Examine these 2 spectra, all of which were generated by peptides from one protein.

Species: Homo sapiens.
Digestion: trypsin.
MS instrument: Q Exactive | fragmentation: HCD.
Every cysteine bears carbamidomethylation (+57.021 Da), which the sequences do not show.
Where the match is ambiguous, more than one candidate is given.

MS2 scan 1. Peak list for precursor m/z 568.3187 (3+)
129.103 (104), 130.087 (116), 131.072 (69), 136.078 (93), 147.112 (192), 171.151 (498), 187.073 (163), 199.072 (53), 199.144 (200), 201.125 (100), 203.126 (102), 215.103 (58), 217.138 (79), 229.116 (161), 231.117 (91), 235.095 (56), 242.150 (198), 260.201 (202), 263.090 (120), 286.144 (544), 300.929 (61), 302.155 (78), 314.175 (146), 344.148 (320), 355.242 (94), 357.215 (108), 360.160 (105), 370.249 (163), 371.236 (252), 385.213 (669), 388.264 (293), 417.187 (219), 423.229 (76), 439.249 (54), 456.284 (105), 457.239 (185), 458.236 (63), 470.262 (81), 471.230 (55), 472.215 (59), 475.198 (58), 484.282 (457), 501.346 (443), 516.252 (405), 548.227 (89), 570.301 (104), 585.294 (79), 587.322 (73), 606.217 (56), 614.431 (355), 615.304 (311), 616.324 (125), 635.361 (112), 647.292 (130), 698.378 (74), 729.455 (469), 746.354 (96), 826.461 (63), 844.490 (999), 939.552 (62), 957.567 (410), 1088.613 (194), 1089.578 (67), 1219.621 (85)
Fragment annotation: 147.112 is y1, 260.201 is y2, 388.264 is y3, 501.346 is y4, 614.431 is y5, 729.455 is y6, 844.490 is y7, 957.567 is y8, 1088.613 is y9, 199.144 is b2, 314.175 is b3, 385.213 is b4, 484.282 is b5, 746.354 is b7, 129.103 is y1-H2O, 130.087 is y1-NH3, 370.249 is y3-H2O, 371.236 is y3-NH3, 826.461 is y7-H2O, 939.552 is y8-H2O, 171.151 is a2, 357.215 is a4, 456.284 is a5, 187.073 is int. DA, 215.103 is int. VD, 231.117 is int. VM, 235.095 is int. MM-CO, 242.150 is int. LQ, 263.090 is int. MM, 286.144 is int. VDA, 302.155 is int. AVM, 344.148 is int. LDD, 360.160 is int. MLD, 417.187 is int. DAVM, 470.262 is int. DLLQ
Potential peptides:
1) VVDAVMMLDDLLQLK: 99%

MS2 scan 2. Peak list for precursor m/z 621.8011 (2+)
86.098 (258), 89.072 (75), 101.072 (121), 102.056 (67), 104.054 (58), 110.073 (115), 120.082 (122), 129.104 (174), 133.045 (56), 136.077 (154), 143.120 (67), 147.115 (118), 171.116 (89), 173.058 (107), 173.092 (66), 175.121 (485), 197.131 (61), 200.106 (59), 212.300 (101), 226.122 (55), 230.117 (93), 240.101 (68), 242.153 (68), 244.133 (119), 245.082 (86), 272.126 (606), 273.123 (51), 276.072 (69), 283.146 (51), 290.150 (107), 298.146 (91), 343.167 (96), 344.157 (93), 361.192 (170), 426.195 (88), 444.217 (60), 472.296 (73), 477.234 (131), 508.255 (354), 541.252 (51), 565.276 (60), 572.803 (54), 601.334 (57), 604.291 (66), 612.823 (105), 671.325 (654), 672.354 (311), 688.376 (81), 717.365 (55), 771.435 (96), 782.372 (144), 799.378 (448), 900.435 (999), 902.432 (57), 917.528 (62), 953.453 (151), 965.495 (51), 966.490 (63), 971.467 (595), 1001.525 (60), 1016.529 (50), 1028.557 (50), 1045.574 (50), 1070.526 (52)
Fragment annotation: 175.121 is y1, 290.150 is y2, 361.192 is y3, 508.255 is y4, 671.325 is y5, 799.378 is y6, 900.435 is y7, 971.467 is y8, 173.058 is b2, 272.126 is b3, 343.167 is b4, 444.217 is b5, 953.453 is b9, 273.123 is y2-NH3, 344.157 is y3-NH3, 477.234 is y8-H2O²⁺, 244.133 is a3, 143.120 is int. VA-CO, 171.116 is int. VA, 230.117 is int. TQ, 101.072 is Imm-Q, 120.082 is Imm-F, 136.077 is Imm-Y
Potential peptides:
1) GDVATQYFADR: 99%

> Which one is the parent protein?
T-complex protein 1 subunit eta (CCT7, Q99832).

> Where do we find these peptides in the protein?
VVDAVMMLDDLLQLK (179-193), GDVATQYFADR (296-306).

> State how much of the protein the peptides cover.
Coverage = 26/543 residues = 5%.